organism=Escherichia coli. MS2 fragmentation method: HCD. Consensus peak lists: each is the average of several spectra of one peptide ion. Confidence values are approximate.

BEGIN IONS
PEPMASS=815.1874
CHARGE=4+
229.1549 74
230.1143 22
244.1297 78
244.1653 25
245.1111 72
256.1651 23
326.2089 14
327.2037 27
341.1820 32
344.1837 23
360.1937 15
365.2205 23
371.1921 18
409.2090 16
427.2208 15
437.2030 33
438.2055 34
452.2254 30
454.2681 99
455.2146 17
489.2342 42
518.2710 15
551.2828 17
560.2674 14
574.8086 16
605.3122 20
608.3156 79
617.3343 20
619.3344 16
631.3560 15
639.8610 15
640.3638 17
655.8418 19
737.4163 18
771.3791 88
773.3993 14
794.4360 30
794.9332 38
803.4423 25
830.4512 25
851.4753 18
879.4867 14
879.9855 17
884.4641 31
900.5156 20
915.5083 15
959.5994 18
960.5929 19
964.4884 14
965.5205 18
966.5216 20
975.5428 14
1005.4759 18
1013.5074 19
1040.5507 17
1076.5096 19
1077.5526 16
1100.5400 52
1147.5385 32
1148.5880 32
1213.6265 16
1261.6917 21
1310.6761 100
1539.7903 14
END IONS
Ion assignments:
mz,ion
230.11,int(GAT)
327.20,int(LVN)
427.22,int(PLSE)
452.23,y3
574.81,b11-17^2+
608.32,y5
631.36,b12-17^2+
639.86,b12^2+
640.36,b12^2+ isotope
655.84,y11^2+
737.42,b14-18^2+
771.38,y6
794.44,b15-18^2+
794.93,b15-17^2+
803.44,b15^2+
851.48,b16-17^2+
879.49,b17-18^2+
879.99,b17-17^2+
884.46,y7
964.49,b9-17
1013.51,y8
1100.54,y9
1213.63,y10
1261.69,b12-17
1310.68,y11
1539.79,y14
ID: QPLQSGDRVIALVNNLGATPLSELYGVYNR
Conf.: 90%
PTMs: none; Elemental formula: C144H233N41O45; Calculated mass: 3256.7204 Da; Share of listed intensity explained: 43%; Bond coverage: 11 of 29; Protein: PEP-dependent dihydroxyacetone kinase, dihydroxyacetone-binding subunit DhaK (dhaK, P76015); Residues: 270-299; Protein's organism: Escherichia coli; Order not fixed by the main ion series: Q1-L12, V13-N15, G17-T19, G26-V27, Y28-R30